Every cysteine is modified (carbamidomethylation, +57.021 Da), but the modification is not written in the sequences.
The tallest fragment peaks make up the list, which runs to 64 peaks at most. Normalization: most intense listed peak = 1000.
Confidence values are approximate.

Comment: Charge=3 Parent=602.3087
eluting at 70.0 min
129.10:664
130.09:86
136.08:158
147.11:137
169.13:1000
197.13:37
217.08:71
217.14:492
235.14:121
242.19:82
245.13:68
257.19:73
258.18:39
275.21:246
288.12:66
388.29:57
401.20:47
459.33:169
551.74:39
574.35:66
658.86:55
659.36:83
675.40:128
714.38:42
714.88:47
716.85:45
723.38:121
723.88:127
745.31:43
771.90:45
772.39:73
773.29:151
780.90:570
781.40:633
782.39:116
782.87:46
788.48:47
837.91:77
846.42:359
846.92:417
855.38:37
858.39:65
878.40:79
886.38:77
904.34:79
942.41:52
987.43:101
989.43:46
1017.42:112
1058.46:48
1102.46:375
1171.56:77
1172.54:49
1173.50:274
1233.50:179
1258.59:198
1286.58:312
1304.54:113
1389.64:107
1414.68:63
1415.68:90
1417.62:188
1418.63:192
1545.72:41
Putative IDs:
* LMDENREEITDALKK (secure, 99%)
Stretches of unproven order: N5-E8
Fragment matches: 129.10 y1-H2O, 130.09 y1-NH3, 147.11 y1, 217.14 a2, 245.13 b2, 257.19 y2-H2O, 258.18 y2-NH3, 275.21 y2, 288.12 internal TDA, 388.29 y3, 401.20 internal ITDA, 459.33 y4, 574.35 y5, 658.86 y11^2+, 659.36 y11^2+ isotope, 675.40 y6, 714.38 y12-H2O^2+, 714.88 y12-H2O^2+ isotope, 723.38 y12^2+, 723.88 y12^2+ isotope, 771.90 y13-H2O^2+, 772.39 y13-NH3^2+, 780.90 y13^2+, 781.40 y13^2+ isotope, 788.48 y7, 846.42 y14^2+, 846.92 y14^2+ isotope, 989.43 a8, 1017.42 b8, 1417.62 b12, 1418.63 b12 isotope

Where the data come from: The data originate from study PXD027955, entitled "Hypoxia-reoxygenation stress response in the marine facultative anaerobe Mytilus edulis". Material from Mytilus edulis was analysed. Recorded for this sample: material: digestive gland mitochondria; extract: phosphoprotein enrichment; treatment: hypoxia-reoxygenation (10 min anoxia, 15 min reoxygenation). Protein cleavage by trypsin. Recorded on Q Exactive.